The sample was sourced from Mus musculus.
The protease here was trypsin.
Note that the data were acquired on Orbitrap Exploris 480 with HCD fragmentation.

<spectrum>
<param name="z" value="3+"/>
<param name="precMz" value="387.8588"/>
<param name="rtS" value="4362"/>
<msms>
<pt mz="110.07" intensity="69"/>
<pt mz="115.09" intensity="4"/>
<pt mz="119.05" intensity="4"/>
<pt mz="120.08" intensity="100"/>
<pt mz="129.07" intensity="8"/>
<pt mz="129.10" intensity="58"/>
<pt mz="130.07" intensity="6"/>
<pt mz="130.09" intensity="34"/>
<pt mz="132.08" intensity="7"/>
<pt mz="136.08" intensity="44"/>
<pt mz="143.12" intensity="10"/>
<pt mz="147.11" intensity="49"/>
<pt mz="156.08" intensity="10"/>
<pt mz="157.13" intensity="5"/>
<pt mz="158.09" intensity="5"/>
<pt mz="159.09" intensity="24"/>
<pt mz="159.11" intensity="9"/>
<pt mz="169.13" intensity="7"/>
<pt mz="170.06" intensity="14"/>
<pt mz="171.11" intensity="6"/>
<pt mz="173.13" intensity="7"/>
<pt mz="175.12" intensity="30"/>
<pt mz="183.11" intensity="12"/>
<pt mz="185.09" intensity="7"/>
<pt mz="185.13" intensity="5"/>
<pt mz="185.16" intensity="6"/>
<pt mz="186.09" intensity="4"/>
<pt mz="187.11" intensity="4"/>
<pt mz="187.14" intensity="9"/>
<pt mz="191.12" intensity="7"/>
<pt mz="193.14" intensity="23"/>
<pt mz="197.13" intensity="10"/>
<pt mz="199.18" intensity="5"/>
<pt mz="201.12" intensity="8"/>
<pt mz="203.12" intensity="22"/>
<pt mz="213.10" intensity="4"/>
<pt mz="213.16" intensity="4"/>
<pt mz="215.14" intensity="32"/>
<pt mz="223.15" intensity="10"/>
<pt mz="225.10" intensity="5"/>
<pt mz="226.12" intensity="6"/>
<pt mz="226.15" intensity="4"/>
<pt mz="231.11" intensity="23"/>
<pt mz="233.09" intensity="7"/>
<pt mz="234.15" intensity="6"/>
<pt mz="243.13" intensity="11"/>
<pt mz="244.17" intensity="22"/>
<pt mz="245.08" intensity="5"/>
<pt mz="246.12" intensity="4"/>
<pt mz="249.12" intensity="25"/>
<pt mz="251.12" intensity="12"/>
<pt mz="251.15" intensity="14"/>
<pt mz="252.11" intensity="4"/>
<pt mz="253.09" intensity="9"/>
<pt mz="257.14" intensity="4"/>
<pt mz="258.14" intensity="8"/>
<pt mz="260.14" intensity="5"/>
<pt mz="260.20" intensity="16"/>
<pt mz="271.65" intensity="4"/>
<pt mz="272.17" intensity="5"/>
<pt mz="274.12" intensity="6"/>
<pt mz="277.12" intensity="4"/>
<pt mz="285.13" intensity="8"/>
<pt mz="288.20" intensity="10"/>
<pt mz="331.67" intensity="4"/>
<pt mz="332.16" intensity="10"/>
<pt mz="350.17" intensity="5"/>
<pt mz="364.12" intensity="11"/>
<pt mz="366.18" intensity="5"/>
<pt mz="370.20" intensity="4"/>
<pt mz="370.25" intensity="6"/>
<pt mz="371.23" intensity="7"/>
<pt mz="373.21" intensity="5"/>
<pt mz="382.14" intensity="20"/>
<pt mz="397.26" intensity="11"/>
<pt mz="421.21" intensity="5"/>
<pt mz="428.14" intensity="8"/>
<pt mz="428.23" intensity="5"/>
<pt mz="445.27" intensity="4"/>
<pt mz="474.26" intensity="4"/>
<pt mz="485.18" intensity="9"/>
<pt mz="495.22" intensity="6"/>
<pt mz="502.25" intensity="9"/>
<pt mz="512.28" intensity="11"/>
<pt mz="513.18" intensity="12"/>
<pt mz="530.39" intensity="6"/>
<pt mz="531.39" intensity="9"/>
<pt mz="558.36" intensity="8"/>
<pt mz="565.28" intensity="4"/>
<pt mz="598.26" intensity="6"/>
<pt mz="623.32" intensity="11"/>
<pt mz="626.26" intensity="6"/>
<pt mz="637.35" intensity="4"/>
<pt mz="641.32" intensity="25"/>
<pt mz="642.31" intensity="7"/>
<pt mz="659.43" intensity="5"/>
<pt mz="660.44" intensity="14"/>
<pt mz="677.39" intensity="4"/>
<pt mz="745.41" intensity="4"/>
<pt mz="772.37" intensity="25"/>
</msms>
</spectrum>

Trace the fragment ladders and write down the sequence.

Given a precursor m/z of 387.8588 and a charge of 3+, the neutral mass equals 1160.555 Da.

Stepping through the y ions from the C-terminus, beginning from water plus a proton (19.018):
y1 147.11: +128.09 = K
y2 260.20: +113.09 = L/I
y3 397.26: +137.06 = H
y4 512.28: +115.02 = D
y5 641.32: +129.04 = E
y6 772.37: +131.05 = M
Difference between MH+ and the last y ion: 389.19 = an unresolved gap

These singly charged ions give only part of the sequence: <gap 389.19>MEDHLK. Read L as L or I.

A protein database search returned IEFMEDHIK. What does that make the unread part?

389.19 = IEF (calculated 389.195)
Peptide mass: 1160.554 Da (calculated).

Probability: 99%
Annotation:
imm(H)	110.07
imm(F)	120.08
y1-H2O+	129.10
y1-NH3+	130.09
y1+	147.11
a2+	215.14
b2+	243.13
y2+	260.20
int EDH-H2O	364.12
int DHI	366.18
int EDH	382.14
y3+	397.26
int EDHI	495.22
y4+	512.28
int MEDH	513.18
y5-H2O+	623.32
y5+	641.32
y6+	772.37